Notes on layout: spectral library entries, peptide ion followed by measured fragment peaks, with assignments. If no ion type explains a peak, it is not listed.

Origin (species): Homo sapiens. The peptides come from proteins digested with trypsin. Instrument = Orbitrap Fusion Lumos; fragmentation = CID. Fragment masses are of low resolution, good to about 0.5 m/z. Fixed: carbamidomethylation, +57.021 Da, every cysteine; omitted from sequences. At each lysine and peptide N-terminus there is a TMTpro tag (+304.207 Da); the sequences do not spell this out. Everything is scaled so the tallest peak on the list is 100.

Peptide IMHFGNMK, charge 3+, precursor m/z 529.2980
343.82 (int. 64) "b3++",
417.33 (int. 34) "b4++",
445.97 (int. 38) "b5++",
451.11 (int. 100) "y1 or y5++",
503.10 (int. 68) "b6++",
523.14 (int. 11) "p-H2O+++",
549.27 (int. 27) "b2",
550.26 (int. 8) "b2 iso1",
564.31 (int. 7) "y2-H2O",
568.46 (int. 40) "b7++",
582.28 (int. 21) "y2",
583.27 (int. 7) "y2 iso1",
686.36 (int. 41) "b3",
687.36 (int. 19) "b3 iso1",
696.30 (int. 16) "y3",
753.39 (int. 37) "y4",
754.43 (int. 13) "y4 iso1",
900.39 (int. 9) "y5",
901.50 (int. 7) "y5 iso1"
Match probability: 99%

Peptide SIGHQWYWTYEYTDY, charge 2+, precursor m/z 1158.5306
561.22 (int. 5) "y4",
588.70 (int. 8) "b7++",
672.11 (int. 5) "y5-H2O",
681.80 (int. 12) "b8++",
690.22 (int. 5) "y5",
699.27 (int. 13) "b4",
723.30 (int. 22) "b9-H2O++",
732.30 (int. 10) "b9++",
804.92 (int. 17) "b10-H2O++",
813.81 (int. 6) "b10++",
827.35 (int. 22) "b5",
853.26 (int. 6) "y6",
954.34 (int. 6) "y7",
959.91 (int. 49) "b12++",
996.31 (int. 5) "b6-NH3",
1001.54 (int. 24) "b13-H2O++",
1010.54 (int. 20) "b13++",
1013.50 (int. 27) "b6",
1068.01 (int. 100) "b14++",
1122.45 (int. 10) "y8-H2O",
1140.46 (int. 19) "y8",
1176.61 (int. 41) "b7",
1303.44 (int. 6) "y9",
1362.59 (int. 42) "b8",
1363.45 (int. 6) "b8 iso1",
1445.64 (int. 13) "b9-H2O",
1463.68 (int. 18) "b9",
1608.75 (int. 10) "b10-H2O",
1626.67 (int. 18) "b10",
1755.70 (int. 14) "b11"
Match probability: 99%